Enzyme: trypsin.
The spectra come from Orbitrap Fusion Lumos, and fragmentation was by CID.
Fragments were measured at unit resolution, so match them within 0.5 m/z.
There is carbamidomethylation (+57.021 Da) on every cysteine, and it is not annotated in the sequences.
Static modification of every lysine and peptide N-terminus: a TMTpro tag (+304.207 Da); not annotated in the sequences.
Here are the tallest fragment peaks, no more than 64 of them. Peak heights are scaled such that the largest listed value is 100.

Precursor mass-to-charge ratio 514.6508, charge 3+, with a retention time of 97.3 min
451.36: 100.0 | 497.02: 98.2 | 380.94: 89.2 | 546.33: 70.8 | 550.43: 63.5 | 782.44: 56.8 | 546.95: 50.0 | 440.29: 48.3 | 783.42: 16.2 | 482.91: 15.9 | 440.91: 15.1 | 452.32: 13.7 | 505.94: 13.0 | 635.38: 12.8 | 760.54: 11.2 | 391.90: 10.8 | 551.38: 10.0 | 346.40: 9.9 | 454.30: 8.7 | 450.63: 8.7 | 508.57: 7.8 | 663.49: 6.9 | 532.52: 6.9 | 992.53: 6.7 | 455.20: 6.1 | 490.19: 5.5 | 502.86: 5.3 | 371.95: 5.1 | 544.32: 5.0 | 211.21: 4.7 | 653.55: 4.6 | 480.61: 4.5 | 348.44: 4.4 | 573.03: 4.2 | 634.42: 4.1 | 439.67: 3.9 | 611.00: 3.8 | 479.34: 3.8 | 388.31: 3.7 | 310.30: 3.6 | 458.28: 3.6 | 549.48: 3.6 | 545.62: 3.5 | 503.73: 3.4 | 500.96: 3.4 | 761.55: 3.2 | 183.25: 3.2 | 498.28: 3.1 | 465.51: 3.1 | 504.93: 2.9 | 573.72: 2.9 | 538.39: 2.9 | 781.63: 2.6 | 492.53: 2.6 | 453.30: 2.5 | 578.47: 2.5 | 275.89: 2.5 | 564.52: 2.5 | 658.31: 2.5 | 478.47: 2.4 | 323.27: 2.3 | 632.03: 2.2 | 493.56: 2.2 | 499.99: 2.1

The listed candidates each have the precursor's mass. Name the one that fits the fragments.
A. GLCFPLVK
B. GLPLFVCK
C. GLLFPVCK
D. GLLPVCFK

A (GLCFPLVK). Matched fragment ions of the b and y series: 10 for A, 2 for B, 2 for C and 1 for D.

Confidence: near certain, 99%
Fragment matches:
ion	m/z
y1	451.36
b6(2+)	497.02
y4(2+)	380.94
b7(2+)	546.33
y2	550.43
b4	782.44
b5(2+)	440.29
b4 isotope	783.42
y1 isotope	452.32
b3	635.38
y4	760.54
b4(2+)	391.90
y2 isotope	551.38
y5(2+)	454.30
y3	663.49
b6	992.53
y4 isotope	761.55